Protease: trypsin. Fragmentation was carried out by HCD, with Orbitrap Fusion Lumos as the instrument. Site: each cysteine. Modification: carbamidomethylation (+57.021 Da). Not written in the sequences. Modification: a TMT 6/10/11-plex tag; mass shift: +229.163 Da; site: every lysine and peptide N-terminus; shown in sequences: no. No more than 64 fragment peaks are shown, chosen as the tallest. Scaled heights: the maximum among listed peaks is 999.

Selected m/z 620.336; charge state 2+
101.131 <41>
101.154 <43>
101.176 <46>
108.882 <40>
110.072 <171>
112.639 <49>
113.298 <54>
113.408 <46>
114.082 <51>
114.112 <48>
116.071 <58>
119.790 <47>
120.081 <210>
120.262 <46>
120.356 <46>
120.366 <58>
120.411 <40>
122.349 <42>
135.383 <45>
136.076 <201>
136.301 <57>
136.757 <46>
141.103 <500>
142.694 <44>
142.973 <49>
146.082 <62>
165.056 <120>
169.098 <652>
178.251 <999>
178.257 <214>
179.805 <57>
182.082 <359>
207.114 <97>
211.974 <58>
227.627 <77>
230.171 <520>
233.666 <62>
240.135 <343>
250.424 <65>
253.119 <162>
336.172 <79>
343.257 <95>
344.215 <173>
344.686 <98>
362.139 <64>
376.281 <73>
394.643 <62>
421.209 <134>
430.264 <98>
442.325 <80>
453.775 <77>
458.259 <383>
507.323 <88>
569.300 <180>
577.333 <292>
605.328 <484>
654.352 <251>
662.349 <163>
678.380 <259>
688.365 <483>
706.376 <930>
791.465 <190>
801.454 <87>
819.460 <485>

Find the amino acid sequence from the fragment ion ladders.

Charge 2+ and m/z 620.336 put the neutral mass of the precursor at 1238.657 Da.

We read the y series from the C-terminus, starting from water plus a proton (19.018):
y1 182.082: +163.064 = Y
y2 253.119: +71.037 = A
y4 421.209: +168.090 = a gap that may be A + P (this step gives no order)
MH+ - last y ion: 818.46 = a gap, left open

We read the b series from the N-terminus, starting from a proton (1.007):
b1 344.215: +343.208 = N with the terminal +229.16
b2 458.259: +114.044 = N
b3 605.328: +147.069 = F
b4 706.376: +101.048 = T
b5 819.460: +113.084 = L/I

That gives NNFTL(168.090 Da)AY; these steps do not settle the rest. Any L could be I.

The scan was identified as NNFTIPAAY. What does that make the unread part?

The gap of 168.090 is PA, calculated 168.090.
The peptide's calculated mass is 1238.650 Da.

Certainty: 99%
Peak assignments:
y1 +Y 182.08
y2 +A 253.12
y4 +PA 421.21
b1 +N 344.22
b2 +N 458.26
b3 +F 605.33
b4 +T 706.38
b5 +I 819.46
b4-H2O 688.37
b5-H2O 801.45
a2 430.26
a3 577.33
a4 678.38
a5 791.47
internal PAA 240.14
imm F 120.08
imm Y 136.08
cleaved tag 230.17